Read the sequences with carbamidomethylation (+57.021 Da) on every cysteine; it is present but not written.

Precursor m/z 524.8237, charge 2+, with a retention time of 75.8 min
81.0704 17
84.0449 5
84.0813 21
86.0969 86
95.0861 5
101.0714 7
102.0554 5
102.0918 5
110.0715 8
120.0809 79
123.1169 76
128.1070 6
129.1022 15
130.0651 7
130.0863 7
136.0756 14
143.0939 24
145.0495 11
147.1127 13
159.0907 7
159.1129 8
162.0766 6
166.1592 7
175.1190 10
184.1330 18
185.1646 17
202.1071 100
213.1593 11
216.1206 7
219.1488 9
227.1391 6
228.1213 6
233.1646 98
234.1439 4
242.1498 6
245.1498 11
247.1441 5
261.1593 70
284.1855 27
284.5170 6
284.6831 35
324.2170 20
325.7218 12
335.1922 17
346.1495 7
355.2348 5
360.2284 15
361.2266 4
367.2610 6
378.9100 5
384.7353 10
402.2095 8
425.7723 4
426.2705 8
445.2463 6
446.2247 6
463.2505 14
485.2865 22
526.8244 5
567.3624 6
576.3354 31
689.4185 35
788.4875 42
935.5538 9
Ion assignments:
147.1127	y1+
234.1439	y2+
335.1922	y3+
463.2505	y4+
576.3354	y5+
689.4185	y6+
788.4875	y7+
935.5538	y8+
261.1593	b2+
360.2284	b3+
129.1022	y1-H2O+
130.0863	y1-NH3+
446.2247	y4-NH3+
233.1646	a2+
185.1646	int VL-CO
213.1593	int VL
219.1488	int FV-CO
242.1498	int LQ
247.1441	int FV
355.2348	int LLQ
84.0449	imm(Q-NH3)
84.0813	imm(K-NH3)
86.0969	imm(L/I)
101.0714	imm(Q)
120.0809	imm(F)
Candidate: LFVLLQTSK, probability 0.99
PTMs: none
Monoisotopic mass: 1047.6328 Da
Error: +0.0 ppm
Protein match: Ubiquitin carboxyl-terminal hydrolase 47 (Usp47, Q8BY87)
Protein's organism: Mus musculus
Precursor neutral mass: 1047.633 Da
Order not fixed by the main ion series: none

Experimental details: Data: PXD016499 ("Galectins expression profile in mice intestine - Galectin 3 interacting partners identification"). Sampled organism(s): Mus musculus. Conditions of this sample: strain: C57BL/6; material: jejunum enterocytes. Proteolysis: trypsin. Fragmentation: HCD.